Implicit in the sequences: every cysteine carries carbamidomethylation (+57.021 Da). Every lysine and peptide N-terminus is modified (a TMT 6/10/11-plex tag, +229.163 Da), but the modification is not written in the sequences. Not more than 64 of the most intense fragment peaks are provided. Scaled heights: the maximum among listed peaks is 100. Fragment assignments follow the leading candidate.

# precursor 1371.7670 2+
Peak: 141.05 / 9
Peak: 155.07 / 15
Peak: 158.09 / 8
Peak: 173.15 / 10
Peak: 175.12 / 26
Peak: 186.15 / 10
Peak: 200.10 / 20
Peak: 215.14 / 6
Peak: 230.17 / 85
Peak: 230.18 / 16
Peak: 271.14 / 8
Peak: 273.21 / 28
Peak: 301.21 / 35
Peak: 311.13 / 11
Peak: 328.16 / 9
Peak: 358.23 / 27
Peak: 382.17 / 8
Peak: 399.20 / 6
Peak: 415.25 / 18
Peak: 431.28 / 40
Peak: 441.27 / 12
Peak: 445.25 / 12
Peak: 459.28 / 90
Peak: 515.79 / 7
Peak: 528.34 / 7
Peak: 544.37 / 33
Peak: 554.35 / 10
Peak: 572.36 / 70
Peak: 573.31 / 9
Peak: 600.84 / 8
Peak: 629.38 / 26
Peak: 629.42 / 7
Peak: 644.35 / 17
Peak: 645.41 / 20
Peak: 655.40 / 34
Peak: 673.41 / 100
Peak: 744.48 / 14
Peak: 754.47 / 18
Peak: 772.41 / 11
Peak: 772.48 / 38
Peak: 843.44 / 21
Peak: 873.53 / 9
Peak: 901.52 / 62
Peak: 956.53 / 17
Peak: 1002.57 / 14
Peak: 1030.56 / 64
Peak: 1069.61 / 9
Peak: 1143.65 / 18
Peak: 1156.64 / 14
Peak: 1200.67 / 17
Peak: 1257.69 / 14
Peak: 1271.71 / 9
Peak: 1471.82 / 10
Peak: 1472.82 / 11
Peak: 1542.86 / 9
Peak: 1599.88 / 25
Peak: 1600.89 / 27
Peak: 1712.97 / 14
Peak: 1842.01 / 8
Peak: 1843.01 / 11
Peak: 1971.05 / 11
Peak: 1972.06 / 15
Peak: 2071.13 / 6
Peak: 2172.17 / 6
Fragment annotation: y1-NH3 (158.09), y1 (175.12), int. AQ (200.10), int. TL (215.14), intact tag (230.17), int. AQA (271.14), a1 (273.21), b1 (301.21), int. QAQ (328.16), b2 (358.23), int. AQAQ (399.20), a3 (431.28), b3-H2O (441.27), y4 (445.25), b3 (459.28), a4 (544.37), b4-H2O (554.35), b4 (572.36), y5 (573.31), y6 (644.35), a5 (645.41), b5-H2O (655.40), b5 (673.41), a6 (744.48), b6-H2O (754.47), y7 (772.41), b6 (772.48), y8 (843.44), a7 (873.53), b7 (901.52), y9 (956.53), a8 (1002.57), b8 (1030.56), y10 (1069.61), b9 (1143.65), y11 (1156.64), b10 (1200.67), y12 (1257.69), b11 (1271.71), y14 (1471.82), y14 13C (1472.82), y15 (1542.86), y16 (1599.88), y16 13C (1600.89), y17 (1712.97), y18 (1842.01), y18 13C (1843.01), y19 (1971.05), y19 13C (1972.06)
Proposed peptides:
  AGTLTVEELGATLTSLLAQAQAQAR (prob. 0.99)
Mods: only the fixed ones; Elemental formula: C115[13C]4H205N32[15N]O40; Theoretical neutral mass: 2741.5126 Da; Bonds covered: 21 of 24; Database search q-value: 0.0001; Species: Homo sapiens; Observed mass: 2741.519 Da

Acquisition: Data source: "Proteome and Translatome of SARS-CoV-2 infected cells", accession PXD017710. Organism: Homo sapiens. Conditions of this sample: run type: fraction series; material: cells; fraction: 8. The peptides result from digestion with trypsin. Recorded with HCD fragmentation (instrument: Q Exactive HF).